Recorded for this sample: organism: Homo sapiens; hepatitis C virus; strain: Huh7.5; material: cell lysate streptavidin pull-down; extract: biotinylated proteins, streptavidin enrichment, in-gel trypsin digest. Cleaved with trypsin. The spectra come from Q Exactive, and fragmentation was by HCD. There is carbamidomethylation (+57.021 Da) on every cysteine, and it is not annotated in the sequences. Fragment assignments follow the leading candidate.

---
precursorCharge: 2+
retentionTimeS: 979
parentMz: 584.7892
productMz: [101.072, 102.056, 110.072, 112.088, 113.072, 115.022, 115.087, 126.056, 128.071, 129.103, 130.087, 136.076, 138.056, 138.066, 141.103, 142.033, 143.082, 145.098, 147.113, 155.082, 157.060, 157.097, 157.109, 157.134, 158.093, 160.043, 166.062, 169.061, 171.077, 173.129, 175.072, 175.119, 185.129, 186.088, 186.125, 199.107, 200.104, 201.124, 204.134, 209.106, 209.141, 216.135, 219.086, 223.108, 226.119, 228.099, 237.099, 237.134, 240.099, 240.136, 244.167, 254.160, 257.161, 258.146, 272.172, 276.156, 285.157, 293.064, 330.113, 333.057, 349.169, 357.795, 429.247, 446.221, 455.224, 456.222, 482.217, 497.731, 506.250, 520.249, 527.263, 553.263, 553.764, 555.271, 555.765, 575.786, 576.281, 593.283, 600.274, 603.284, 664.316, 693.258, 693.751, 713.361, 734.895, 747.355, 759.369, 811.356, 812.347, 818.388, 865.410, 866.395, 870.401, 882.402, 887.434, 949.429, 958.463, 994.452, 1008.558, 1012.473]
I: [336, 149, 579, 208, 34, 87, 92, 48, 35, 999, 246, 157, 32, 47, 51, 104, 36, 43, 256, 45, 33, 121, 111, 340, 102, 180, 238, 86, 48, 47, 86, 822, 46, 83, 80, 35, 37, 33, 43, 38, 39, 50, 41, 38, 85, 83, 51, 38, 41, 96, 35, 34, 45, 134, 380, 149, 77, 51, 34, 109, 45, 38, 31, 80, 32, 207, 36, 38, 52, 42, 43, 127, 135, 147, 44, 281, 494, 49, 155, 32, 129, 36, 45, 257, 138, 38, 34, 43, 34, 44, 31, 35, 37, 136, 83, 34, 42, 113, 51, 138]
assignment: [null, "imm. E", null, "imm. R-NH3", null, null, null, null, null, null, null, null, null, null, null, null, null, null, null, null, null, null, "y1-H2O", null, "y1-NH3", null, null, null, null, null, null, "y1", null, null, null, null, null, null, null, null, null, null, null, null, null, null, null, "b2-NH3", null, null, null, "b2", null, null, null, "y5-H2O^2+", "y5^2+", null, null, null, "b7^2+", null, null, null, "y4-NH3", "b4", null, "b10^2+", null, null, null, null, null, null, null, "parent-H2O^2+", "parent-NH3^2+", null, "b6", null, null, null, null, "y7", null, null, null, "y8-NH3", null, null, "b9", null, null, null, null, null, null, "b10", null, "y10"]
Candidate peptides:
1. RPSDSGPPAER, 0.98
Molecular formula: C47H77N17O18
Backbone bonds with an ion: 7 of 10
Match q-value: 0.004
From protein: Rhotekin (RTKN, Q9BST9)
Measured neutral mass: 1167.564 Da